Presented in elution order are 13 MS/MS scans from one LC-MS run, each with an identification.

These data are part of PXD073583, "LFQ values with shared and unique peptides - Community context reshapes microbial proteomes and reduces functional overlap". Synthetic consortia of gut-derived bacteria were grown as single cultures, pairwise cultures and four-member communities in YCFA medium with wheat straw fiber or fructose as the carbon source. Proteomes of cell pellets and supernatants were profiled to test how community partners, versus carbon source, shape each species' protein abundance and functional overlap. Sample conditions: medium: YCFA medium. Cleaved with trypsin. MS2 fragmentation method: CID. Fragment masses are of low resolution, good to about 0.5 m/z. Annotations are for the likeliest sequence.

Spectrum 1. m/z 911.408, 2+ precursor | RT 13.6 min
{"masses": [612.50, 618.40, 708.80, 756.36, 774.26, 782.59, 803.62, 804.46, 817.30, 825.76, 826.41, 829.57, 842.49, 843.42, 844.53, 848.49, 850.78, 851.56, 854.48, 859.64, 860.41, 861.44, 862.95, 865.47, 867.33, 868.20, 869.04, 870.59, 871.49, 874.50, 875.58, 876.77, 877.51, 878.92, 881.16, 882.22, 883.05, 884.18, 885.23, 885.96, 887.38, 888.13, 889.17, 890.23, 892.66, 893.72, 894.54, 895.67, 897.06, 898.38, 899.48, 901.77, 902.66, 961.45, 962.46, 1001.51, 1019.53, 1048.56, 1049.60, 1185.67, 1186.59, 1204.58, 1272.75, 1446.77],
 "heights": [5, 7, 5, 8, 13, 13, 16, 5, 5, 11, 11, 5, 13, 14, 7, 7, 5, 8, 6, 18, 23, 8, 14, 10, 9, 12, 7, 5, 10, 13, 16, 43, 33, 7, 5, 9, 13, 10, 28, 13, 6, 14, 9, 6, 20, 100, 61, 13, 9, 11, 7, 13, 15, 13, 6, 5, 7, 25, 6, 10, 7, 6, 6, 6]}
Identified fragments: y5+ (618.40); y7+ +GQ (803.62); y8+ +A (874.50); y9+ +S (961.45); y10+ +S (1048.56); y11+ +H (1185.67); y12+ +S (1272.75); y14++ +GS (708.80); y15++ +F (782.59); y17++ +NS (883.05); b8+ (774.26); b11+ +SSA (1019.53); b13+ +GQ (1204.58); b15+ +NQ (1446.77); b8-H2O+ (756.36); b9-H2O+ (843.42); b11-H2O+ (1001.51); parent-H2O++ (902.66); y7+ isotope (804.46); b9-H2O+ isotope (844.53); y9+ isotope (962.46); y10+ isotope (1049.60)
Top hit: GNSFGSSHSSAGQNQTQK
Chance of being right: 99%
PTMs: none | Calculated monoisotopic mass: 1820.8038 Da | Cleavages seen: 11 of 17 | From protein: Translation initiation factor IF-2 (infB, A0A1M6CDV7)

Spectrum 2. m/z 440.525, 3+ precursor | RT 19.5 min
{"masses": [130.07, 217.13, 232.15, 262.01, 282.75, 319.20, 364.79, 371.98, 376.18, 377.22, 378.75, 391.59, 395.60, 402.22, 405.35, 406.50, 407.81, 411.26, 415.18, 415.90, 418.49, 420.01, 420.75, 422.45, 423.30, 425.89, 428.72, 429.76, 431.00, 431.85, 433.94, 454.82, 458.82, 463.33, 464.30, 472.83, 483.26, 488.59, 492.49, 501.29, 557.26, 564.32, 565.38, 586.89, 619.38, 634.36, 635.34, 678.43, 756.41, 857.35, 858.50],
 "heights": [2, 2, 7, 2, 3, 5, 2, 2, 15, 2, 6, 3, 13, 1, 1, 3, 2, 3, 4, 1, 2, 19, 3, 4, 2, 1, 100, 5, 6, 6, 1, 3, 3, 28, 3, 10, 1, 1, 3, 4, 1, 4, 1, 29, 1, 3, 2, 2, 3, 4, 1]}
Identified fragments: y3+ +GSR (319.20); y4+ +G (376.18); y5+ +S (463.33); y5++ (232.15); y6+ +T (564.32); y6++ (282.75); b6+ (756.41); b6++ (378.75); b7+ +T (857.35); b7++ (428.72); b8++ +S (472.83); b9++ +G (501.29); b7-H2O++ (420.01); y4+ isotope (377.22); y5+ isotope (464.30); y6+ isotope (565.38); b7+ isotope (858.50)
Top hit: STHDEWTSGGSR
Chance of being right: 90%
PTMs: none | Calculated monoisotopic mass: 1318.5538 Da | Cleavages seen: 4 of 11

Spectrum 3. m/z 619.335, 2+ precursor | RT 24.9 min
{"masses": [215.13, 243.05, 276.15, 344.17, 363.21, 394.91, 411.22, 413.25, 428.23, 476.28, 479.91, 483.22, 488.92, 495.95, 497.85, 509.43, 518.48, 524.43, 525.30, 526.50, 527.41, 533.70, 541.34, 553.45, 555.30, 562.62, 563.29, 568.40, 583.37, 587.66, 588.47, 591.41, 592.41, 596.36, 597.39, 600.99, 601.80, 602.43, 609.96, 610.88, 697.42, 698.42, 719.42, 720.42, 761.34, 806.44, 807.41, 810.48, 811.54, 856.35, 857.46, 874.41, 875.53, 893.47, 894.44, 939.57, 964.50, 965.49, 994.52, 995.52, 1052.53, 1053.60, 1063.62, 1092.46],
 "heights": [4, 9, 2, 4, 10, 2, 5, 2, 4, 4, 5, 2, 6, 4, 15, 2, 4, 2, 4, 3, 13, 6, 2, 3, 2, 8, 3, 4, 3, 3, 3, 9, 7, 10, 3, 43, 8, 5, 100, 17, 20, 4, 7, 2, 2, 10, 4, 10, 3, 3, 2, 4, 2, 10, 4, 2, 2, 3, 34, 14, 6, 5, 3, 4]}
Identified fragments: y4+ (525.30); y5+ +A (596.36); y6+ +T (697.42); y7+ +L (810.48); y8+ +E (939.57); y9++ +N (527.41); b4+ (428.23); b5+ +L (541.34); b9+ (964.50); b10+ +V (1063.62); parent-H2O++ (609.96); y5+ isotope (597.39); y6+ isotope (698.42); y7+ isotope (811.54)
Top hit: IANELTANHVR
Chance of being right: 99%
PTMs: none | Calculated monoisotopic mass: 1236.6575 Da | Cleavages seen: 8 of 10 | From protein: Threonine--tRNA ligase (thrS, A0A1M6AUL9)

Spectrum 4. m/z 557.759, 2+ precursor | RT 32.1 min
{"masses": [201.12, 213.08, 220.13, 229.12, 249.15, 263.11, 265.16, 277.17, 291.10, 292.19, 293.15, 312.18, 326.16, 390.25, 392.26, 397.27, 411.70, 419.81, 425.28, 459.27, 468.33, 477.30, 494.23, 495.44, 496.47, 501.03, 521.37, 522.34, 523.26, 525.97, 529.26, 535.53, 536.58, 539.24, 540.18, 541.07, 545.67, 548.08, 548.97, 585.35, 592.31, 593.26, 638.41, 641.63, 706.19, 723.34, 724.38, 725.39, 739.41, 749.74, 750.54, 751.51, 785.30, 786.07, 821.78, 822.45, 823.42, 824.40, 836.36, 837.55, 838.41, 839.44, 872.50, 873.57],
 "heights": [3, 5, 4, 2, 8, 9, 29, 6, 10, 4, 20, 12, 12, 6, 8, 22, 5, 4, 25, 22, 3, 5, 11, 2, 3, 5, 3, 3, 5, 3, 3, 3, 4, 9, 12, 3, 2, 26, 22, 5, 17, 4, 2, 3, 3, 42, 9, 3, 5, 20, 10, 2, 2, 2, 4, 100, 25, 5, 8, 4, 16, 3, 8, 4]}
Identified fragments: y4+ (477.30); y5+ +D (592.31); y7+ +VM[+15.9949] (838.41); b2+ +YI (277.17); b4+ +VM[+15.9949] (523.26); b5+ +D (638.41); y4-H2O+ (459.27); a2+ (249.15); y5+ isotope (593.26); y7+ isotope (839.44)
Top hit: YIVM[+15.9949]DENSK
Chance of being right: 95%
PTMs: oxidation on M4 | Calculated monoisotopic mass: 1113.5012 Da | Cleavages seen: 3 of 8

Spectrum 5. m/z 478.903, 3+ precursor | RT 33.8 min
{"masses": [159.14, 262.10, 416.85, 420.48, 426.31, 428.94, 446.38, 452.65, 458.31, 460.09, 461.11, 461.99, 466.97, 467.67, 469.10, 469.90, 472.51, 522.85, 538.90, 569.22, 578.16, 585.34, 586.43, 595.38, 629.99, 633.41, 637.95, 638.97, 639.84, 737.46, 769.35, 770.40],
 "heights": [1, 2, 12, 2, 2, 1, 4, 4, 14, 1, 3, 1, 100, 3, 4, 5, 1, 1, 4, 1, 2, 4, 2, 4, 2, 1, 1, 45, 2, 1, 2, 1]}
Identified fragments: y7++ (416.85); y9++ +ED (538.90); y10++ +L (595.38); y11++ +S (638.97); y11+++ (426.31); b6-H2O+ (585.34); b6-H2O+ isotope (586.43)
Top hit: GTSLEDAKELEDK
Chance of being right: 99%
PTMs: none | Calculated monoisotopic mass: 1433.6886 Da | Cleavages seen: 4 of 12 | From protein: Phosphoglucomutase (SAMN02745229_04039, A0A1M6G7G0)

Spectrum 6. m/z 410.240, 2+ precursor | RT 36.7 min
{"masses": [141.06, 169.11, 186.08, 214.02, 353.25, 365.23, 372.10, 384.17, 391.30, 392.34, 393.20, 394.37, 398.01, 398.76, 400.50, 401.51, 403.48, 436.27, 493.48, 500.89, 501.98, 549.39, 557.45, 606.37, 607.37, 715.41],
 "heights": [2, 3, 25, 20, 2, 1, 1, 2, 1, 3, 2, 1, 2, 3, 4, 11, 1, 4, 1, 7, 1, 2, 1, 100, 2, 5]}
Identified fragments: y3+ +FAK (365.23); y4+ +A (436.27); y5+ +L (549.39); y6+ +G (606.37); b2+ +NV (214.02); b4+ +GL (384.17); a2+ (186.08); parent-H2O++ (401.51); y6+ isotope (607.37)
Top hit: NVGLAFAK
Chance of being right: 99%
PTMs: none | Calculated monoisotopic mass: 818.4650 Da | Cleavages seen: 4 of 7 | From protein: ABC-2 type transport system ATP-binding protein (SAMN02745229_01063, A0A1M5WLF3)

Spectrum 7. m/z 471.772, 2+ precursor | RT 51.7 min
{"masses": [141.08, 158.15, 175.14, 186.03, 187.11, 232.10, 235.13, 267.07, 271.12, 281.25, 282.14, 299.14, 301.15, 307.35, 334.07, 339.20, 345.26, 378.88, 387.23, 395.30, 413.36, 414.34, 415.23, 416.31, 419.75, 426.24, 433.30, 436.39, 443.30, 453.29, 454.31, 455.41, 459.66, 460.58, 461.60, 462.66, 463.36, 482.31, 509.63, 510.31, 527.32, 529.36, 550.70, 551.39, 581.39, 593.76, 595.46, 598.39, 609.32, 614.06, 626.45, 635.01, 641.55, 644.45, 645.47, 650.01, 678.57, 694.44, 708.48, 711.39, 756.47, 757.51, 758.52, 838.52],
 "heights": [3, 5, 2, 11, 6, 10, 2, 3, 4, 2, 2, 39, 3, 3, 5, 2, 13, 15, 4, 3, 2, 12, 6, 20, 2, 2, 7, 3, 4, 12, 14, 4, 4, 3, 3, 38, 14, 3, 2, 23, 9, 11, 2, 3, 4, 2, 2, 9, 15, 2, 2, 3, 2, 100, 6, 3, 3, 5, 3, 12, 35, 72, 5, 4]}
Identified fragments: y1+ +R (175.14); y2+ +G (232.10); y3+ +L (345.26); y4+ +A (416.31); y5+ +L (529.36); y6+ +D (644.45); y7+ +I (757.51); b2+ +NA (186.03); b3+ +I (299.14); b4+ +D (414.34); b5+ +L (527.32); b6+ +A (598.39); b7+ +L (711.39); y6-H2O+ (626.45); b3-H2O+ (281.25); b5-NH3+ (510.31); b6-NH3+ (581.39); b7-NH3+ (694.44); a3+ (271.12); parent-H2O++ (462.66); y6+ isotope (645.47); y7+ isotope (758.52)
Top hit: NAIDLALGR
Chance of being right: 99%
PTMs: none | Calculated monoisotopic mass: 941.5294 Da | Cleavages seen: 7 of 8 | From protein: Cyclic-di-AMP phosphodiesterase (SAMN02745229_01397, A0A1M5XY76)

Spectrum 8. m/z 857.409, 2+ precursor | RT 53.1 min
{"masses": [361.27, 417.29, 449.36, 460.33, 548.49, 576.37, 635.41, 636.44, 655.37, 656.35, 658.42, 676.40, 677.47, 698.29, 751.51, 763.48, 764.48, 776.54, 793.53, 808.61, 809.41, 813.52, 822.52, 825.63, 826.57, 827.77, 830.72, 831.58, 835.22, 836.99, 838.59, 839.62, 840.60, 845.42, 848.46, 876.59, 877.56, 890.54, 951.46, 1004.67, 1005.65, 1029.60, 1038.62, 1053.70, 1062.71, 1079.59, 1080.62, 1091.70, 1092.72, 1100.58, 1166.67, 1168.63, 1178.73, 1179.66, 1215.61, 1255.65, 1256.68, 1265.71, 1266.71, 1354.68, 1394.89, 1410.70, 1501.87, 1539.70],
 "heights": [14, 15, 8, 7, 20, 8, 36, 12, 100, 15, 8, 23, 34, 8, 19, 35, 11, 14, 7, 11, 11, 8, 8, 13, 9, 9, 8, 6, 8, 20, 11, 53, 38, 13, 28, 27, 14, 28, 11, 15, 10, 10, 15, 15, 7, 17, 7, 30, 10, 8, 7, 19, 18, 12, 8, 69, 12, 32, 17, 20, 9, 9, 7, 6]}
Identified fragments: y3+ +IER (417.29); y4+ +M (548.49); y5+ +S (635.41); y6+ +Q (763.48); y7+ +L (876.59); y8+ +Q (1004.67); y9+ +S (1091.70); y10+ +S (1178.73); y11+ +S (1265.71); y12+ +E (1394.89); b4+ (449.36); b8+ (838.59); b9+ +L (951.46); b10+ +Q (1079.59); b11+ +S (1166.67); b13+ +MI (1410.70); b14+ +E (1539.70); b10-NH3+ (1062.71); parent-H2O++ (848.46); y5+ isotope (636.44); y6+ isotope (764.48); y7+ isotope (877.56); y8+ isotope (1005.65); b10+ isotope (1080.62); y9+ isotope (1092.72); y10+ isotope (1179.66); y11+ isotope (1266.71)
Top hit: YGVESSSQLQSMIER
Chance of being right: 99%
PTMs: none | Calculated monoisotopic mass: 1712.8039 Da | Cleavages seen: 12 of 14 | From protein: Uncharacterized protein (SAMN02745229_01479, A0A1M5YH12)

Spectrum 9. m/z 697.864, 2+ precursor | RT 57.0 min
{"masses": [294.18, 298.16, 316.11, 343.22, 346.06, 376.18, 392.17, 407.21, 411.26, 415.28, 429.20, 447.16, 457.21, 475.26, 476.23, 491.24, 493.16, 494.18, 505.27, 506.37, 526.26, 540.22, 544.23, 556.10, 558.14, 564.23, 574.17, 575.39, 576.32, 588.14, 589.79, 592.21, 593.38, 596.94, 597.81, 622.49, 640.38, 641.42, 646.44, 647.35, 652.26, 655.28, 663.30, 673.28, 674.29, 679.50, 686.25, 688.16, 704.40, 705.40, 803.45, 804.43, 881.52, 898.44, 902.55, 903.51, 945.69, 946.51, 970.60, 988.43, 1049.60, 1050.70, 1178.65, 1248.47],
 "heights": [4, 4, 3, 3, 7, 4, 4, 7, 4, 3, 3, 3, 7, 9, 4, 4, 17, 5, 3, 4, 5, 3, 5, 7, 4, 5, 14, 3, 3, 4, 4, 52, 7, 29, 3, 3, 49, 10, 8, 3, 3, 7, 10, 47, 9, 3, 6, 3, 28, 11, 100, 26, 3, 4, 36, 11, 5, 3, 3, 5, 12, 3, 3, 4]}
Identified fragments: y2+ +M[+15.9949]K (294.18); y3+ +I (407.21); y4+ +V (506.37); y6+ +PT (704.40); y7+ +V (803.45); y8+ +V (902.55); y9+ +F (1049.60); y10+ +E (1178.65); y10++ (589.79); b3+ +TDE (346.06); b4+ +F (493.16); b5+ +V (592.21); b9+ (988.43); b11+ +IM[+15.9949] (1248.47); b4-H2O+ (475.26); b5-H2O+ (574.17); b6-H2O+ (673.28); a5+ (564.23); a6+ (663.30); b4-H2O+ isotope (476.23); b4+ isotope (494.18); b5+ isotope (593.38); b6-H2O+ isotope (674.29); y6+ isotope (705.40); y7+ isotope (804.43); y8+ isotope (903.51); y9+ isotope (1050.70)
Top hit: TDEFVVPTVIM[+15.9949]K
Chance of being right: 99%
PTMs: oxidation on M11 | Calculated monoisotopic mass: 1393.7163 Da | Cleavages seen: 9 of 11 | From protein: 2,3-bisphosphoglycerate-independent phosphoglycerate mutase (gpmI, A0A1M5QFC0)

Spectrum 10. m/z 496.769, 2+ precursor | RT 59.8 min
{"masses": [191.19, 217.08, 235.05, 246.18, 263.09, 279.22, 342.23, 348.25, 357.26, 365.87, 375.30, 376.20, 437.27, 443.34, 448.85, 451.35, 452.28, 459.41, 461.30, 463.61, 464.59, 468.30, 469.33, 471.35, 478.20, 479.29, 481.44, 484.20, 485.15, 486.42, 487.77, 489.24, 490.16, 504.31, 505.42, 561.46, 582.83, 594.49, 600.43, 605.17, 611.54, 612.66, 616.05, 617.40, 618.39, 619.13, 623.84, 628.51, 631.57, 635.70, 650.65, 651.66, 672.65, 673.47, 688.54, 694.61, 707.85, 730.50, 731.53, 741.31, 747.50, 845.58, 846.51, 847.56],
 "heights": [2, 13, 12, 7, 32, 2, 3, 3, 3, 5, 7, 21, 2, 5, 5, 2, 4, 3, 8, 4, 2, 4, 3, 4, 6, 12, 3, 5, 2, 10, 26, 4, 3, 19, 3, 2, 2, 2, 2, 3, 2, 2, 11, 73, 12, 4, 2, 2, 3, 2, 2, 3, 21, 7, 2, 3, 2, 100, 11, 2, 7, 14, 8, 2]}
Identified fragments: y3+ +EVK (375.30); y4+ +E (504.31); y5+ +L (617.40); y6+ +I (730.50); y7+ +D (845.58); b2+ +FD (263.09); b3+ +I (376.20); b4+ +L (489.24); b5+ +E (618.39); b6+ +E (747.50); b7+ +V (846.51); b4-H2O+ (471.35); a2+ (235.05); a3+ (348.25); a4+ (461.30); parent-H2O++ (487.77); y4+ isotope (505.42); y6+ isotope (731.53); b7+ isotope (847.56)
Top hit: FDILEEVK
Chance of being right: 99%
PTMs: none | Calculated monoisotopic mass: 991.5226 Da | Cleavages seen: 7 of 7 | From protein: Cyclic-di-AMP phosphodiesterase (SAMN02745229_01397, A0A1M5XY76)

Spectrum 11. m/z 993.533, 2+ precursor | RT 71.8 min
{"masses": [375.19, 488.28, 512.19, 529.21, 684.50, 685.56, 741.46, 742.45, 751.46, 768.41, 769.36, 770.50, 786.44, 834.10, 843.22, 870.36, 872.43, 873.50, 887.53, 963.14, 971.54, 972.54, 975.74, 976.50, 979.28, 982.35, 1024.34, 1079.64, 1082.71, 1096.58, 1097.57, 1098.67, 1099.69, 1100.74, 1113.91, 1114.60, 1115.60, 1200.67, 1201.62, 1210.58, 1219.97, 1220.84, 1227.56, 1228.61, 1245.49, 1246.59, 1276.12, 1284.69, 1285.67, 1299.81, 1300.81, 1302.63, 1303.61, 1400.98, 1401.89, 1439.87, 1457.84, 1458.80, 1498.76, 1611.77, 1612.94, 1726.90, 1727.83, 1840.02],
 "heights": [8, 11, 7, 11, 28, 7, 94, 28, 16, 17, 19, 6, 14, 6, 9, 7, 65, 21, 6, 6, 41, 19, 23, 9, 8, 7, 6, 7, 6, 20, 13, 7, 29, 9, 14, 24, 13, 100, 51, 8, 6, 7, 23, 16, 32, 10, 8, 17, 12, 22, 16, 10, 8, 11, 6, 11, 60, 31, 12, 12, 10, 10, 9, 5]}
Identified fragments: y3+ +DIK (375.19); y4+ +L (488.28); y6+ +PV (684.50); y7+ +G (741.46); y8+ +M (872.43); y9+ +V (971.54); y10+ +Q (1099.69); y11+ +T (1200.67); y12+ +V (1299.81); y13+ +T (1400.98); y14+ +G (1457.84); y16++ +NI (843.22); b5+ (529.21); b8+ +GTV (786.44); b9+ +T (887.53); b11+ +QV (1114.60); b12+ +M (1245.49); b13+ +G (1302.63); b15+ +PV (1498.76); b16+ +L (1611.77); b17+ +D (1726.90); b18+ +I (1840.02); y10-NH3+ (1082.71); y14-H2O+ (1439.87); y16-H2O++ (834.10); b5-NH3+ (512.19); b8-H2O+ (768.41); b8-NH3+ (769.36); b9-NH3+ (870.36); b11-H2O+ (1096.58); b12-H2O+ (1227.56); b13-H2O+ (1284.69); y6+ isotope (685.56); y7+ isotope (742.45); b8-NH3+ isotope (770.50); y8+ isotope (873.50); y9+ isotope (972.54); y10+ isotope (1100.74); b11+ isotope (1115.60); y11+ isotope (1201.62); b12+ isotope (1246.59); y12+ isotope (1300.81); b13+ isotope (1303.61); y13+ isotope (1401.89); y14+ isotope (1458.80); b16+ isotope (1612.94); b17+ isotope (1727.83)
Top hit: ATENIGTVTQVMGPVLDIK
Chance of being right: 99%
PTMs: none | Calculated monoisotopic mass: 1985.0503 Da | Cleavages seen: 14 of 18 | From protein: ATP synthase subunit beta (atpD, A0A1M6BYC6)

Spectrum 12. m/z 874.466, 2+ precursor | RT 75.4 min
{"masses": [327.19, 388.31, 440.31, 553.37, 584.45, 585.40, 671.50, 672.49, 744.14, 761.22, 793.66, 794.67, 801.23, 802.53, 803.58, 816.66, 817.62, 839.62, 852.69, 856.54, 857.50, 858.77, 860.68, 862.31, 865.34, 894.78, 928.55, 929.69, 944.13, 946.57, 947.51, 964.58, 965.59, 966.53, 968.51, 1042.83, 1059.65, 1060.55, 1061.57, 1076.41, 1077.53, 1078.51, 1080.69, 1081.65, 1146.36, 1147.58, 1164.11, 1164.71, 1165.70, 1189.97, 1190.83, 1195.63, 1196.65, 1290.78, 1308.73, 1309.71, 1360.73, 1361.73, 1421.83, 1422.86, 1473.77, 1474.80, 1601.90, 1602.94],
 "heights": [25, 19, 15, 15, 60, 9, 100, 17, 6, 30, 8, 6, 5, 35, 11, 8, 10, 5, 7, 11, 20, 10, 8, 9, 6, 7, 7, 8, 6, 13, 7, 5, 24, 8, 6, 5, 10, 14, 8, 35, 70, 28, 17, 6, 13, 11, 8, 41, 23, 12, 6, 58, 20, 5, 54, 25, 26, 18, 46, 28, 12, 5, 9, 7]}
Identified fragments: y3+ +LQK (388.31); y5+ +PV (584.45); y6+ +S (671.50); y7+ +M (802.53); y8+ +Y (965.59); y9+ +D (1080.69); y10+ +D (1195.63); y11+ +I (1308.73); y12+ +I (1421.83); y13++ +V (761.22); y14++ +L (817.62); b3+ +NLV (327.19); b4+ +I (440.31); b5+ +I (553.37); b8+ +DDY (946.57); b9+ +M (1077.53); b10+ +S (1164.71); b12+ +PV (1360.73); b13+ +L (1473.77); b14+ +Q (1601.90); y11-H2O+ (1290.78); b8-H2O+ (928.55); b9-H2O+ (1059.65); b9-NH3+ (1060.55); y5+ isotope (585.40); y6+ isotope (672.49); y7+ isotope (803.58); y8+ isotope (966.53); b9-NH3+ isotope (1061.57); b9+ isotope (1078.51); y9+ isotope (1081.65); b10+ isotope (1165.70); y10+ isotope (1196.65); y11+ isotope (1309.71); b12+ isotope (1361.73); y12+ isotope (1422.86); b13+ isotope (1474.80); b14+ isotope (1602.94)
Top hit: NLVIIDDYMSPVLQK
Chance of being right: 99%
PTMs: none | Calculated monoisotopic mass: 1746.9226 Da | Cleavages seen: 13 of 14 | From protein: Exopolyphosphatase / guanosine-5'-triphosphate,3'-diphosphate pyrophosphatase (SAMN02745229_00943, A0A1M5W7W5)

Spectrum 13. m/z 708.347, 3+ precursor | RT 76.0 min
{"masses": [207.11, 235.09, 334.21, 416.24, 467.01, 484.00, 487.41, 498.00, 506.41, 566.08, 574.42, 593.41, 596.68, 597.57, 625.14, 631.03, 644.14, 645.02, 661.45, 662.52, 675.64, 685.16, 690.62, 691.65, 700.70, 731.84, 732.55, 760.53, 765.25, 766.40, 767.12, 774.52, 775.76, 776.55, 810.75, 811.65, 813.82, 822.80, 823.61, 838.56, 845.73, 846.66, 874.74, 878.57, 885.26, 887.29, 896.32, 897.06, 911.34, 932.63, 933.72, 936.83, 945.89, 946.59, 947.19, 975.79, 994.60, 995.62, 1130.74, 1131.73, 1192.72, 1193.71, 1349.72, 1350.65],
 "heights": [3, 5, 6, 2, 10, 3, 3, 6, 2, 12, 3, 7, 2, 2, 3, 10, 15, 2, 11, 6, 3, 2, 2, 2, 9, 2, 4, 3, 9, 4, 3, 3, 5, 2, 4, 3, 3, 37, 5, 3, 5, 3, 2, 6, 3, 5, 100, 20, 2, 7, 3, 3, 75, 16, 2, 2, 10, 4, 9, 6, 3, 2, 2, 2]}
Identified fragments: y3+ +LQR (416.24); y4+ +A (487.41); y5+ +S (574.42); y6+ +S (661.45); y7+ +I (774.52); b14+ (1349.72); b15++ +I (731.84); y6-NH3+ (644.14); b13-H2O++ (631.03); y6-NH3+ isotope (645.02); y6+ isotope (662.52)
Top hit: ELLFGDEGGSASDAISSALQR
Chance of being right: 90%
PTMs: none | Calculated monoisotopic mass: 2122.0178 Da | Cleavages seen: 5 of 20 | From protein: DNA repair protein RecN (SAMN02745229_03339, A0A1M6CGG8)